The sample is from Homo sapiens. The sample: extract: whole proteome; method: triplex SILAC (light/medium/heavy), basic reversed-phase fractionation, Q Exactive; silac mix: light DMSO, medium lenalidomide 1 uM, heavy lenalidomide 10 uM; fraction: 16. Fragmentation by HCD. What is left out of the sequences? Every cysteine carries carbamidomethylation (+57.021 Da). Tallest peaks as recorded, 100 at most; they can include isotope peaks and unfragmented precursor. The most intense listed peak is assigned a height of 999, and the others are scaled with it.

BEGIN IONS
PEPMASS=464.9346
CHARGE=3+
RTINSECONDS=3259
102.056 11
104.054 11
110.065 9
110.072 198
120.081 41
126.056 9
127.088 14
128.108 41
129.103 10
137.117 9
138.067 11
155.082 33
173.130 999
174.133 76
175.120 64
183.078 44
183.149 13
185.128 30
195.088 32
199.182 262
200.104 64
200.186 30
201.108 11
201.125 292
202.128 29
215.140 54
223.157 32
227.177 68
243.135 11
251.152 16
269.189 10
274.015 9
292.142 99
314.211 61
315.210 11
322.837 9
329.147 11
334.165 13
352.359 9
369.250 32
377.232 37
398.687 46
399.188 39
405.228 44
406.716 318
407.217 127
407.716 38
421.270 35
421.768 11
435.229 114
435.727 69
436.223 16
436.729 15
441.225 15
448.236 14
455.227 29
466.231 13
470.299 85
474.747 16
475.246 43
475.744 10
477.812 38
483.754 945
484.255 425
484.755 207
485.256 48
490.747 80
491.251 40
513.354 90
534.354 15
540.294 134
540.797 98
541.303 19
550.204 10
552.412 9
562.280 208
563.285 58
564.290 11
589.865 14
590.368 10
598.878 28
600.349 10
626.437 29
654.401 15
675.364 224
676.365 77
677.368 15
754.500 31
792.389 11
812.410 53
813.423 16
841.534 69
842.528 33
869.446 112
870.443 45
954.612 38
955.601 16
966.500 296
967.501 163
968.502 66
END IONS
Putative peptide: SLIIPGHINCIR, 0.99
Modified residues: only the fixed ones
Error: +8.1 ppm
Cleavages seen: 9 of 11
Taxon: Homo sapiens
Precursor neutral mass: 1391.782 Da
Order not shown by the fragments: S1-L2, C10-I11
Assignments: 175.120 y1+ +R, 448.236 y3+ +CI, 562.280 y4+ +N, 675.364 y5+ +I, 406.716 y6++ +H, 869.446 y7+ +G, 435.229 y7++, 966.500 y8+ +P, 483.754 y8++, 540.294 y9++ +I, 201.125 b2+ +SL, 314.211 b3+ +I, 173.130 a2+, 127.088 int(PG-CO), 155.082 int(PG), 195.088 int(GH), 199.182 int(LI-CO), 223.157 int(HI-CO), 227.177 int(LI), 251.152 int(HI), 292.142 int(PGH), 405.228 int(IPGH), 110.072 imm. H, 174.133 a2+ isotope, 200.186 int(LI-CO) isotope, 202.128 b2+ isotope, 407.217 y6++ isotope, 407.716 y6++ 2nd isotope, 435.727 y7++ isotope, 484.255 y8++ isotope, 484.755 y8++ 2nd isotope, 485.256 y8++ 3rd isotope, 540.797 y9++ isotope, 541.303 y9++ 2nd isotope, 563.285 y4+ isotope, 564.290 y4+ 2nd isotope, 676.365 y5+ isotope, 677.368 y5+ 2nd isotope, 870.443 y7+ isotope, 967.501 y8+ isotope, 968.502 y8+ 2nd isotope